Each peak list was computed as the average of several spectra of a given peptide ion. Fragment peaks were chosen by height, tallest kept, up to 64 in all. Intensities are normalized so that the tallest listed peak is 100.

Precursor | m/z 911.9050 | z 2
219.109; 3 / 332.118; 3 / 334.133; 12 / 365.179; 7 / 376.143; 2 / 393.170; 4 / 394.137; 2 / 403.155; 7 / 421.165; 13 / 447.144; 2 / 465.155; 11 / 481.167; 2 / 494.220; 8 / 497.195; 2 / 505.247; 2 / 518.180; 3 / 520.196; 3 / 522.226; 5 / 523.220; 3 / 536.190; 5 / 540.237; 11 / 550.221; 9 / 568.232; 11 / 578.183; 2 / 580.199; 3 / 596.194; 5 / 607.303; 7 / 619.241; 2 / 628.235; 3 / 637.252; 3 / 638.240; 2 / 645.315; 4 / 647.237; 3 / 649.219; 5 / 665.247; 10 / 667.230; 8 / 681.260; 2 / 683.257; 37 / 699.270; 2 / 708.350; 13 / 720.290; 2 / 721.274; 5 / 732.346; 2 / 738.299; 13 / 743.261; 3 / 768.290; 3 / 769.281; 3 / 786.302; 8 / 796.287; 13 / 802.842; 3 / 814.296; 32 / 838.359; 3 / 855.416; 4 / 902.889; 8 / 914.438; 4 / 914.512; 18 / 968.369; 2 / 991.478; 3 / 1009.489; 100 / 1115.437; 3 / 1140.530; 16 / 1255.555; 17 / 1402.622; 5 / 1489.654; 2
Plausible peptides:
* FADSFDMPGFTLESMK, 0.99
Bonds covered: 12 of 15; Stretches of unproven order: P8-G9, S14-K16
Fragment ions:
m/z 219.109: b2
m/z 334.133: b3
m/z 365.179: y3
m/z 393.170: a4
m/z 394.137: internal-FDM
m/z 403.155: b4-H2O
m/z 421.165: b4
m/z 465.155: internal-DSFD
m/z 481.167: internal-SFDM
m/z 494.220: y4
m/z 505.247: y9 2+
m/z 540.237: a5
m/z 550.221: b5-H2O
m/z 568.232: b5
m/z 607.303: y5
m/z 645.315: internal-PGFTLE
m/z 665.247: b6-H2O
m/z 683.257: b6
m/z 708.350: y6
m/z 786.302: a7
m/z 796.287: b7-H2O
m/z 802.842: y14 2+
m/z 814.296: b7
m/z 838.359: y15 2+
m/z 855.416: y7
m/z 902.889: parent-H2O 2+
m/z 968.369: b9
m/z 991.478: y9-H2O
m/z 1009.489: y9
m/z 1115.437: b10
m/z 1140.530: y10
m/z 1255.555: y11
m/z 1402.622: y12
m/z 1489.654: y13

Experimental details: Taxonomy: Zea mays. Fragmentation used: CID.